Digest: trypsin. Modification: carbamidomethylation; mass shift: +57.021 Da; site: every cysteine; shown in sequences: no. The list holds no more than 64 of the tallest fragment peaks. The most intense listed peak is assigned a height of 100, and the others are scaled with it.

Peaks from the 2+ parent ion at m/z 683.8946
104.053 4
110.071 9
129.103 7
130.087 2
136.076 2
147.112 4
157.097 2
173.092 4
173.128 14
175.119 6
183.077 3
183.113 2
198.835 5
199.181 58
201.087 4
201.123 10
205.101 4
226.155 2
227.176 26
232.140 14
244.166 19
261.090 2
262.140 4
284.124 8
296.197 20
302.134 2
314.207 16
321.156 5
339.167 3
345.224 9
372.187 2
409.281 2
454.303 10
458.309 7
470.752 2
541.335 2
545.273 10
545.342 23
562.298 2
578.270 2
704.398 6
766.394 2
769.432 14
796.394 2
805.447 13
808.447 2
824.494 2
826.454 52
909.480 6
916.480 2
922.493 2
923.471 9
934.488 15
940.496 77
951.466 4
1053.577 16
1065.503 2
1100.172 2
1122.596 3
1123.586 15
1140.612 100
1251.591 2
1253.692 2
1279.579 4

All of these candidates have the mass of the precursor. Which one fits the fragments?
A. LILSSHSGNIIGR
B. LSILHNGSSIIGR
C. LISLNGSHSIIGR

C. How many b and y ions does each candidate match? 10 for A, 12 for B and 16 for C.

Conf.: 0.99
Annotation:
  175.119 y_1
  232.140 y_2
  345.224 y_3
  458.309 y_4
  545.342 y_5
  769.432 y_7
  826.454 y_8
  940.496 y_9
  470.752 y_9(2+)
  1053.577 y_10
  1140.612 y_11
  1253.692 y_12
  227.176 b_2
  314.207 b_3
  541.335 b_5
  909.480 b_9
  808.447 y_8-H2O
  922.493 y_9-H2O
  923.471 y_9-NH3
  1122.596 y_11-H2O
  1123.586 y_11-NH3
  562.298 y_11-NH3(2+)
  296.197 b_3-H2O
  409.281 b_4-H2O
  199.181 a_2
  173.128 int(IS-CO)
  183.113 int(IS-H2O)
  201.123 int(IS)
  372.187 int(SLNG)
  110.071 imm(H)
Probable co-eluting peptide: EATMETYSPLPK/2 at m/z 683.83, with y_1 147.112, b_2 201.087, y_2 244.166, b_3 302.134, y_4 454.303, y_6 704.398, y_7 805.447, y_8 934.488